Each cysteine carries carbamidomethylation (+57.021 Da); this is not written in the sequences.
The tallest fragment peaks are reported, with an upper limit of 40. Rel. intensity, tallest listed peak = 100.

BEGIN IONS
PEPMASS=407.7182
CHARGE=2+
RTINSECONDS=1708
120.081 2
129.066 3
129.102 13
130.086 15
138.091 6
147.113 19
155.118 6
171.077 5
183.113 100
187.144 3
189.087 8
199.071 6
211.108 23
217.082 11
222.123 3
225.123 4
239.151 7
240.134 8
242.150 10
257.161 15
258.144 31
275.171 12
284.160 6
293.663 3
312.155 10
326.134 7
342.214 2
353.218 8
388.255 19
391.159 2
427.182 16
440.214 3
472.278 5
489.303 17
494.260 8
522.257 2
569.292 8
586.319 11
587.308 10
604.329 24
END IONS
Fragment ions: y1 at 147.113; y2 at 275.171; y3 at 388.255; y4 at 489.303; y5 at 604.329; b2 at 211.108; b3 at 326.134; b4 at 427.182; y1-18 at 129.102; y1-17 at 130.086; y2-18 at 257.161; y2-17 at 258.144; y4-17 at 472.278; y5-18 at 586.319; y5-17 at 587.308; y5-18(2+) at 293.663; b5-18 at 522.257; a2 at 183.113; internal-DT-28 at 189.087; internal-DT-18 at 199.071; internal-DT at 217.082; internal-LQ at 242.150
Candidates:
#1 (-17.03)-QVDTLQK 99%
Molecular formula: C35H59N9O13
Error: -1.7 ppm
Matched intensity: 80%
Bond coverage: 5 of 6
Protein match: Ceramide transfer protein (CERT1, Q9Y5P4)
Position in protein: 174-180
Organism: Homo sapiens
Residues whose order the peaks leave open: Q1-V2

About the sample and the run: In terms of species, the sample is from Homo sapiens. Cleavage enzyme: trypsin. The spectra were recorded with HCD fragmentation.